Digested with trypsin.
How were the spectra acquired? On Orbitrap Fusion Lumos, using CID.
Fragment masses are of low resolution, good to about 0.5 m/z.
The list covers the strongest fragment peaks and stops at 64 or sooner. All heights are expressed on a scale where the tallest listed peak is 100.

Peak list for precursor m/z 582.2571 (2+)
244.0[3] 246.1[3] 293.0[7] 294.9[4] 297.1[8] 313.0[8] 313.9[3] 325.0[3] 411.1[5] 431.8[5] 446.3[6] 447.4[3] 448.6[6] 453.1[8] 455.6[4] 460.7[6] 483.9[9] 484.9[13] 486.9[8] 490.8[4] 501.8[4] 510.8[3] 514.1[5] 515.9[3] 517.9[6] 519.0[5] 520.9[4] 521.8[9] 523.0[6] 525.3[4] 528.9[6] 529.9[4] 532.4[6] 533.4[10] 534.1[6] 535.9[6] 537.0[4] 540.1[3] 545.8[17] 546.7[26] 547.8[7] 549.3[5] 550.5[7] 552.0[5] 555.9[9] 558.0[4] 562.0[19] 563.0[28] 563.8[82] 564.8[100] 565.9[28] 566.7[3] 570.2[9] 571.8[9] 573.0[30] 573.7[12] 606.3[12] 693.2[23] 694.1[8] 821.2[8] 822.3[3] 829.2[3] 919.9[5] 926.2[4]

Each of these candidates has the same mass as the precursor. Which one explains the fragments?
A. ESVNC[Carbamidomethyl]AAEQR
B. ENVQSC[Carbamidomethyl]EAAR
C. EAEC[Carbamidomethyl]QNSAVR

B; ENVQSC[Carbamidomethyl]EAAR. Matching b and y ions: 2 for A, 10 for B and 3 for C.

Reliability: confident
Assignments: y2 (246.1) | y4 (446.3) | y5 (606.3) | y6 (693.2) | y7 (821.2) | b2 (244.0) | b3-H2O (325.0) | b4-H2O (453.1) | b5-H2O (540.1) | b7-H2O (829.2) | p-H2O²⁺ (573.0) | y6 13C (694.1) | y7 13C (822.3)